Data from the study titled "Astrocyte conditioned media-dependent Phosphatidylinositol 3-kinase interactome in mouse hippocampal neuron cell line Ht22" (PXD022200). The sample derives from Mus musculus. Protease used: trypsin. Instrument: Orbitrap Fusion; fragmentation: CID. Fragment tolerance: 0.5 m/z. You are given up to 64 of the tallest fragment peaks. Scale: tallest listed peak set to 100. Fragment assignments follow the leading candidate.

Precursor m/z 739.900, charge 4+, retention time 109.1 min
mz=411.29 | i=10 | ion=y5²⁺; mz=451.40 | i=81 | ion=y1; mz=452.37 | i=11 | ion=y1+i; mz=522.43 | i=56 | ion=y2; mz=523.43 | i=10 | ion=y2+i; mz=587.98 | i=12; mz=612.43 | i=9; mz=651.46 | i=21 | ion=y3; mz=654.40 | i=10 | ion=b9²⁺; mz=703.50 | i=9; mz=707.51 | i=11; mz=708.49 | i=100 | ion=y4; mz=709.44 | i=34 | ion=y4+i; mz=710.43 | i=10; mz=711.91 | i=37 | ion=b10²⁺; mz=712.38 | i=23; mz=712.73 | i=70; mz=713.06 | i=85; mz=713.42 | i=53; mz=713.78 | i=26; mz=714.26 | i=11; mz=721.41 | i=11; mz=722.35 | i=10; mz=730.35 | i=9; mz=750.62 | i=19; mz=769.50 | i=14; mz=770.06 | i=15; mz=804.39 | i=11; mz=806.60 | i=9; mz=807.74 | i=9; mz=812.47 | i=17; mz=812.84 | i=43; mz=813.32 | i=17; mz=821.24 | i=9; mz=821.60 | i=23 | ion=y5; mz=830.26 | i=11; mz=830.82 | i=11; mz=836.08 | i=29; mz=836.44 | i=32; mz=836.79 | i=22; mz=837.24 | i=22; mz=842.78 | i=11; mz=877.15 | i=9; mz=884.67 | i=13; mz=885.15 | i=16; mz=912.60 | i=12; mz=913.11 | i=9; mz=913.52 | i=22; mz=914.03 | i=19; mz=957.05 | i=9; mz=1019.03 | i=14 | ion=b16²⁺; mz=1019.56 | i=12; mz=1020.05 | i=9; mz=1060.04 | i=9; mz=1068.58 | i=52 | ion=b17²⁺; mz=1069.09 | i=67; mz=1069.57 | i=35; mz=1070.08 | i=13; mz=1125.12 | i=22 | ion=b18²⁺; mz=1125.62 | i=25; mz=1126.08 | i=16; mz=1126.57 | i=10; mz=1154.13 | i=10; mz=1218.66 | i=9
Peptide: NGFIQSLK[+304.2054]DDPSQSTNVLGEAK[+304.2054]
Conf.: 90%
Lower-ranked matches: n/a
Modified residues: an iTRAQ 8-plex tag on K8 and an iTRAQ 8-plex tag on K22
Matched intensity: 33%
Cleavages seen: 8 of 21
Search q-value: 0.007
From protein: Immunoglobulin G-binding protein A (spa, P38507)
Precursor neutral mass: 2955.571 Da
Stretches of unproven order: N1-D9, P11-N16